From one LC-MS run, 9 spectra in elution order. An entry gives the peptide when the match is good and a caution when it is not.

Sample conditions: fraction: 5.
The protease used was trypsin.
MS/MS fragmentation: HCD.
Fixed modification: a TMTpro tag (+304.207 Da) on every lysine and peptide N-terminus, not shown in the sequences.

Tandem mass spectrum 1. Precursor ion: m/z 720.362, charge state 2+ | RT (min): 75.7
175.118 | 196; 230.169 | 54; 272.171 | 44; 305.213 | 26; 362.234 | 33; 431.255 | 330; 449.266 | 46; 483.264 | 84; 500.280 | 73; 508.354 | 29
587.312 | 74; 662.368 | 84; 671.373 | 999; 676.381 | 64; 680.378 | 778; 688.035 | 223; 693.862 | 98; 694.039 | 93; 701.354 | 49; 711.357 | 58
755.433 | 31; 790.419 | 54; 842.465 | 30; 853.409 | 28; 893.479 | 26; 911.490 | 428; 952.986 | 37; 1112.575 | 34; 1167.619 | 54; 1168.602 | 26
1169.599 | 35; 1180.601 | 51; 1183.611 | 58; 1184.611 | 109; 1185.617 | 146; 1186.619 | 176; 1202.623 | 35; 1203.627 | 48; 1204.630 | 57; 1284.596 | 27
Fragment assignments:
ion	m/z
y1	175.118
y4	500.280
y5	587.312
y6	701.354
y8	911.490
b1	362.234
b5	853.409
y8-H2O	893.479
b2-H3PO4	431.255
b5-H3PO4	755.433
b6-H3PO4	842.465
b9-H3PO4	1167.619
parent-H3PO4^2+	671.373
parent-H2O^2+	711.357
tag ion	305.213
Hits: {"GS[Phospho]PLNSPLDR": "almost certain"}
Neutral mass: 1438.709 Da

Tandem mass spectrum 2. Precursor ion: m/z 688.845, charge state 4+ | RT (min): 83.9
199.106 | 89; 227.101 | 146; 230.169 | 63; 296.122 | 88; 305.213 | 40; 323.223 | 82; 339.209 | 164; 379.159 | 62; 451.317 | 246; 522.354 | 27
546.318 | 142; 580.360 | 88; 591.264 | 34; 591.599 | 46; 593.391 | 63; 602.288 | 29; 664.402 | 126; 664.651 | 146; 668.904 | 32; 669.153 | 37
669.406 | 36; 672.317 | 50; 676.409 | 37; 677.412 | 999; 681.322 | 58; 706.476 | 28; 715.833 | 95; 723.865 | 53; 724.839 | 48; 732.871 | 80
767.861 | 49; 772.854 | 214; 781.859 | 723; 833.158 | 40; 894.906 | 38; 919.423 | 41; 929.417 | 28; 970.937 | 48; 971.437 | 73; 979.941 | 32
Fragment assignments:
ion	m/z
y1	451.317
y2	580.360
y3	677.412
y3^2+	339.209
b8^2+	602.288
b10^2+	681.322
b11^2+	724.839
b12^2+	781.859
b14^2+	894.906
b3-H3PO4	546.318
b10-H2O^2+	672.317
b11-H2O^2+	715.833
b12-H3PO4^2+	732.871
b12-H2O^2+	772.854
b15-H2O^2+	929.417
b16-H2O^2+	979.941
PE-CO internal	199.106
PE internal	227.101
tag ion	305.213
Hits: {"ATS[Phospho]PPHLDGTSNPESTVPEK": "more likely than not", "AT[Phospho]SPPHLDGTSNPESTVPEK": "less likely"}
Neutral mass: 2751.351 Da

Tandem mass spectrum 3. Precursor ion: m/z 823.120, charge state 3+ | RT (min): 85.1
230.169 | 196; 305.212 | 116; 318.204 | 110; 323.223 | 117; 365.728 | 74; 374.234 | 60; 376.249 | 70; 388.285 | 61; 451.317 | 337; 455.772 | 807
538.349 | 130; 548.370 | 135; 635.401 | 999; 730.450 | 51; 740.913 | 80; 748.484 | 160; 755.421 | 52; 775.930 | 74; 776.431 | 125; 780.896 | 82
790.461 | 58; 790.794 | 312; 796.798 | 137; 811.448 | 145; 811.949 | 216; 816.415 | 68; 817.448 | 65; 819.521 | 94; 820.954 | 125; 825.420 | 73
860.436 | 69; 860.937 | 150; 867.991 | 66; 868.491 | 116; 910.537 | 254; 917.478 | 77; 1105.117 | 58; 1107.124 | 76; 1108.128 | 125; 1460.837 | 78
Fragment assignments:
ion	m/z
y1	451.317
y2	538.349
y3	635.401
y3^2+	318.204
y4	748.484
y5	819.521
b1	376.249
b4	730.450
b4^2+	365.728
b14^2+	860.436
y14-NH3^2+	860.937
b6-H3PO4	910.537
b6-H3PO4^2+	455.772
b13-H3PO4^2+	775.930
b14-H3PO4^2+	811.448
b15-H3PO4^2+	867.991
parent-H3PO4^3+	790.461
parent-NH3^3+	817.448
tag ion	305.212
b13-H3PO4^2+ iso1	776.431
b14-H3PO4^2+ iso1	811.949
b15-H3PO4^2+ iso1	868.491
Hits: {"ATPRPT[Phospho]PVNSATAALPSK": "highly likely"}
Neutral mass: 2466.338 Da

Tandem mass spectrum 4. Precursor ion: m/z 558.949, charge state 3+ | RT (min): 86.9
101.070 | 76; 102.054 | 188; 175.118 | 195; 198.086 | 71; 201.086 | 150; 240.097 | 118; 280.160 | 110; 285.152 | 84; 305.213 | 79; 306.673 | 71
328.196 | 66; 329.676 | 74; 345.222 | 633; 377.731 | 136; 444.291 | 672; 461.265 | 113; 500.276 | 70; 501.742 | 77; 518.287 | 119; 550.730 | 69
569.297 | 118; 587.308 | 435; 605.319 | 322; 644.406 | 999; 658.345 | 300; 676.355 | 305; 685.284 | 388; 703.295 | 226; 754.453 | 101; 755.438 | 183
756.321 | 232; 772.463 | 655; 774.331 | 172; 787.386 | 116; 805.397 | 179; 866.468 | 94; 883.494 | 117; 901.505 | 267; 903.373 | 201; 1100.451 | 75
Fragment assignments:
ion	m/z
y1	175.118
y3	345.222
y4	444.291
y6	644.406
y7	772.463
y8	901.505
b4	703.295
b5	774.331
b6	903.373
y3-NH3	328.196
y7-H2O	754.453
y7-NH3	755.438
y7-H2O^2+	377.731
y8-H2O	883.494
b2-H3PO4	461.265
b3-H3PO4	518.287
b4-H3PO4	605.319
b4-H2O	685.284
b5-H3PO4	676.355
b5-H2O	756.321
b6-H3PO4	805.397
b8-H2O	1100.451
AE internal	201.086
immonium Q	101.070
immonium E	102.054
tag ion	305.213
Hits: {"SS[Phospho]GSAEQSLVGLR": "more likely than not", "S[Phospho]SGSAEQSLVGLR": "less likely"}
Neutral mass: 1673.825 Da

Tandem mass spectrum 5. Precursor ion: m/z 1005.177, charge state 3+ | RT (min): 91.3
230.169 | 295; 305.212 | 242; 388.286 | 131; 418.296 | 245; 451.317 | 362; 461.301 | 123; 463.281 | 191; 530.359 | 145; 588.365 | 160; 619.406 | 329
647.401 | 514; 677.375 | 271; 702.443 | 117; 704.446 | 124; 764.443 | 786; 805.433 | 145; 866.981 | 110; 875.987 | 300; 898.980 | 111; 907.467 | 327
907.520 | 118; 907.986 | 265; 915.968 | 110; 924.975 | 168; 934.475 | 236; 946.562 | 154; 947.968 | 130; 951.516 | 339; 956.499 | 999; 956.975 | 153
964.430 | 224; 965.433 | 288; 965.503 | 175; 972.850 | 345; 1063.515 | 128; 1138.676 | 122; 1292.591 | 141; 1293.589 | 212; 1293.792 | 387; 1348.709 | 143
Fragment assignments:
ion	m/z
y1	451.317
y4	764.443
y6	1293.792
y6^2+	647.401
b1	418.296
b4	677.375
b6	805.433
b7	934.475
b8	1063.515
tag ion	305.212
Hits: {"LGSDGAEES[Phospho]M[Oxidation]ETLPKPSEK": "about even", "LGSDGAEESM[Oxidation]ET[Phospho]LPKPSEK": "about even"}
Neutral mass: 3012.509 Da

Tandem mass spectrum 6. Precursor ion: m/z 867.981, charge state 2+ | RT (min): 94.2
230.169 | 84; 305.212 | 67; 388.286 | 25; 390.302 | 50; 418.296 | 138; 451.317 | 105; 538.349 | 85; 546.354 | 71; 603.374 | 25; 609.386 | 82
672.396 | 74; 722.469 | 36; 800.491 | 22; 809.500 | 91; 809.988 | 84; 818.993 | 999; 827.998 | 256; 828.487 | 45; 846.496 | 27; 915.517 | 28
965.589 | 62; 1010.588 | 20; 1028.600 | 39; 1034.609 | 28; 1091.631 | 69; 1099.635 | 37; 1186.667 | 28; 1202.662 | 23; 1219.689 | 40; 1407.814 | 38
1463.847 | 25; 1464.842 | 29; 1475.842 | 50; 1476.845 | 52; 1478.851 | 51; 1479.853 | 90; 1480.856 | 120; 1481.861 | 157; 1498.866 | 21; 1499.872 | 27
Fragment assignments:
ion	m/z
y1	451.317
y2	538.349
y3	609.386
y4	722.469
y5	809.500
y7	965.589
b1	418.296
b2	546.354
b3	603.374
y8-H3PO4	1034.609
y9-H3PO4	1091.631
y10-H3PO4	1219.689
b4-H3PO4	672.396
b6-H3PO4	828.487
b7-H3PO4	915.517
b8-H3PO4	1028.600
b9-H3PO4	1099.635
b10-H3PO4	1186.667
a1	390.302
parent-H3PO4^2+	818.993
tag ion	305.212
Hits: {"LQGS[Phospho]GVSLASK": "almost certain"}
Neutral mass: 1733.947 Da

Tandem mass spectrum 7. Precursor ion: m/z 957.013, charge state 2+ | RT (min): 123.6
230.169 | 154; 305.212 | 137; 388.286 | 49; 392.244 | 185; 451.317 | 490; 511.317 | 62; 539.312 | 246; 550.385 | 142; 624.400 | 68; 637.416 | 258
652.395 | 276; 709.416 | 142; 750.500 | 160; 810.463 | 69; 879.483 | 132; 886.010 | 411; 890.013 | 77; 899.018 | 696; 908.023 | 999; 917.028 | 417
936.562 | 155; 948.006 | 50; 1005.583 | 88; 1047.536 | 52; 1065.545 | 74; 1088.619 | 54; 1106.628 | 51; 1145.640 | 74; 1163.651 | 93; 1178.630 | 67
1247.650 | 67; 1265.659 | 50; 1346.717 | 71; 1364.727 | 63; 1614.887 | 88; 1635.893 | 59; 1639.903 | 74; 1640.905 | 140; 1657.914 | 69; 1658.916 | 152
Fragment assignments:
ion	m/z
y1	451.317
y2	550.385
y3	637.416
y4	750.500
y6	936.562
b1	392.244
b2	539.312
b3	652.395
b4	709.416
b5	810.463
y7-H3PO4	1005.583
y8-H3PO4	1106.628
y9-H3PO4	1163.651
b6-H3PO4	879.483
b8-H3PO4	1065.545
b9-H3PO4	1178.630
b10-H3PO4	1265.659
b11-H3PO4	1364.727
a2	511.317
a3	624.400
parent-H3PO4^2+	908.023
parent-H2O^2+	948.006
tag ion	305.212
Hits: {"SFLGTS[Phospho]GELSVK": "almost certain"}
Neutral mass: 1912.011 Da

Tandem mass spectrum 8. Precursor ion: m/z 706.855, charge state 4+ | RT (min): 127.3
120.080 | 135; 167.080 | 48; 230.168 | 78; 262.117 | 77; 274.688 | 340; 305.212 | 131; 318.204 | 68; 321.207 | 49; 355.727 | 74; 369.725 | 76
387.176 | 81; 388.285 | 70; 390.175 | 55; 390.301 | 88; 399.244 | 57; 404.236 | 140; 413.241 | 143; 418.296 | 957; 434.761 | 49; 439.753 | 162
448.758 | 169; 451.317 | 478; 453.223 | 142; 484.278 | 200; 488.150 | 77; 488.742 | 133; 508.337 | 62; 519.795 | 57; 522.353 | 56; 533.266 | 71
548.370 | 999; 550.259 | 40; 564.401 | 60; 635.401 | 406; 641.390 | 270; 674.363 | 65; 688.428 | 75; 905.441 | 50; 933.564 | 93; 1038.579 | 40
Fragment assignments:
ion	m/z
y1	451.317
y2	548.370
y2^2+	274.688
y3	635.401
y3^2+	318.204
y7	933.564
b1	418.296
y4-H2O	688.428
b4-H3PO4	641.390
b6-H2O	905.441
b9-H3PO4	1038.579
a1	390.301
FGG internal	262.117
immonium F	120.080
tag ion	305.212
Hits: {"IPGS[Phospho]PSAAASSADM[Oxidation]TFGGLASPK": "highly likely"}
Neutral mass: 2823.391 Da

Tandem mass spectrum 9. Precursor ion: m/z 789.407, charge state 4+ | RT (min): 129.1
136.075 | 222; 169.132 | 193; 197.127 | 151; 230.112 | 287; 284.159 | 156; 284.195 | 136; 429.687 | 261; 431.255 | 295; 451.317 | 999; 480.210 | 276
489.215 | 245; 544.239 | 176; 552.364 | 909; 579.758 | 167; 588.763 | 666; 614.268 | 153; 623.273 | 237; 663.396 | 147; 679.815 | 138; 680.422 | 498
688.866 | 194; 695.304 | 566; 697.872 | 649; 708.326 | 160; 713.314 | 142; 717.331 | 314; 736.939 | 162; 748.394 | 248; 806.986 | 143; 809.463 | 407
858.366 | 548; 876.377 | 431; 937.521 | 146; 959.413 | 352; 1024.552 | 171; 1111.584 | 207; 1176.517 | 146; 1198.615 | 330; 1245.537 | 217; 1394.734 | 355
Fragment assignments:
ion	m/z
y1	451.317
y2	552.364
y3	680.422
y4	809.463
y5	937.521
y6	1024.552
y7	1111.584
y8	1198.615
y10	1394.734
y10^2+	697.872
y11^2+	748.394
b4	713.314
b5	876.377
b8	1176.517
y3-NH3	663.396
y10-H2O^2+	688.866
b2-H3PO4	431.255
b4-H2O	695.304
b5-H2O	858.366
b6-H2O	959.413
b9-H2O	1245.537
PV-CO internal	169.132
PV internal	197.127
TQ internal	230.112
PVS internal	284.159
LGL internal	284.195
immonium Y	136.075
Hits: {"GS[Phospho]PSYTQASLGLLTPVSSSQEQTK": "almost certain"}
Neutral mass: 3153.599 Da